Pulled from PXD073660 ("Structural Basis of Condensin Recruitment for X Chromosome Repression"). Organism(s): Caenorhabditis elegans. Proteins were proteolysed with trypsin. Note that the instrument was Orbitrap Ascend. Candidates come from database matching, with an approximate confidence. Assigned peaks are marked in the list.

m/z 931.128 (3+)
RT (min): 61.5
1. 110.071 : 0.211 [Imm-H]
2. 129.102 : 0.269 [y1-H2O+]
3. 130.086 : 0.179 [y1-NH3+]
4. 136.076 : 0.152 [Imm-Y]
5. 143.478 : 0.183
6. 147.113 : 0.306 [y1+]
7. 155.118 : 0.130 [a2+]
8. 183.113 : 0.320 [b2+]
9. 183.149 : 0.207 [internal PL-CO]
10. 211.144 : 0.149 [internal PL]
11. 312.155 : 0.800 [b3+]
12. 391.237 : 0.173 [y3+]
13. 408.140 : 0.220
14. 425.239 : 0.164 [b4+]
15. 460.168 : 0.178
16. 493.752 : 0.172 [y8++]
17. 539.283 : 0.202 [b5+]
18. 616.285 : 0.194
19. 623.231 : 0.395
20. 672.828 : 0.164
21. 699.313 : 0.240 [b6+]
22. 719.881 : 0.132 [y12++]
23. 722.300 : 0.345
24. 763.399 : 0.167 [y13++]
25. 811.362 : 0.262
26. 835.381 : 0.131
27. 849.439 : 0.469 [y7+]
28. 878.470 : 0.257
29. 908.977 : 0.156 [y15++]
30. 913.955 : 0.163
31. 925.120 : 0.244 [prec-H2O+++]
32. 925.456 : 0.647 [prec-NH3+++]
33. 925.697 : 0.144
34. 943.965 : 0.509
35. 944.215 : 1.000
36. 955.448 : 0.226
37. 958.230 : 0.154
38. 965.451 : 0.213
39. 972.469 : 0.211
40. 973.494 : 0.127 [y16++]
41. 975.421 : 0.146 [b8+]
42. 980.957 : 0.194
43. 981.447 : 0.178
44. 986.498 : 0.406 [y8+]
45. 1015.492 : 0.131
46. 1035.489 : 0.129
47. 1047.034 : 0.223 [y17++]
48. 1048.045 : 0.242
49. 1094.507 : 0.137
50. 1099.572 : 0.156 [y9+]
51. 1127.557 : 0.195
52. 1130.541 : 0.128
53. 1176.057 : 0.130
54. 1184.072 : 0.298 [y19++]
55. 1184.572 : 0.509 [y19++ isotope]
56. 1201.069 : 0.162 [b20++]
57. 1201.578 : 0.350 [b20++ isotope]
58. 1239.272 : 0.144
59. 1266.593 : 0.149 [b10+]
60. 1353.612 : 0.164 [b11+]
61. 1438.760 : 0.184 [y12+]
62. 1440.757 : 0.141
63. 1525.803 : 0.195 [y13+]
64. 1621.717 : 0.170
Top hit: [Delta:H(2)C(2)]-VGELNC[Carbamidomethyl]FEYKSPLEIHTIEDMIK, probability 90%
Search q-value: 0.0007
Protein match: Condensin complex subunit dpy-26 (dpy-26, G5EGE9)
Location: 67-89
Neutral mass: 2790.362 Da